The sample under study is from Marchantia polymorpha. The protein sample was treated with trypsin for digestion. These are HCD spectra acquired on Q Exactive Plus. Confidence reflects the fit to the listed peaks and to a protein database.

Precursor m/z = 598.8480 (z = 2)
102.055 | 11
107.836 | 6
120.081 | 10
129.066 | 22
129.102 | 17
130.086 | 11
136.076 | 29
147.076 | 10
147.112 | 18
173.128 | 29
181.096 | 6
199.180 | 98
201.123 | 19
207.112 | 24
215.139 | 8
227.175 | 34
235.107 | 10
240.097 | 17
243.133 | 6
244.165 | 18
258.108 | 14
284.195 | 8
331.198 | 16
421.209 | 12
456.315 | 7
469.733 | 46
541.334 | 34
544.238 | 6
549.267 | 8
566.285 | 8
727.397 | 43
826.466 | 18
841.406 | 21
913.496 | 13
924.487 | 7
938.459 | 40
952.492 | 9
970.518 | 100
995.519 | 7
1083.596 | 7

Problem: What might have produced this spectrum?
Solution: LLGSVGEPISPK 0.99

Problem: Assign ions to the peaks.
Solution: E immonium (102.055); y1-H2O (129.102); y1-NH3 (130.086); y1 (147.112); internal IS-CO (173.128); a2 (199.180); internal IS (201.123); b2 (227.175); y2 (244.165); b3 (284.195); y3 (331.198); y5 (541.334); y7 (727.397); y8 (826.466); y9 (913.496); y10 (970.518); y11 (1083.596)

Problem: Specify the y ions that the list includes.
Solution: y1, y2, y3, y5, y7, y8, y9, y10 and y11.

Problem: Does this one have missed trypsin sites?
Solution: Count: 0.

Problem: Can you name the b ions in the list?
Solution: b2 and b3.

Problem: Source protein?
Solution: Acetyl-coenzyme A synthetase (AXG93_868s1380, A0A176VK83), residues 435 to 446.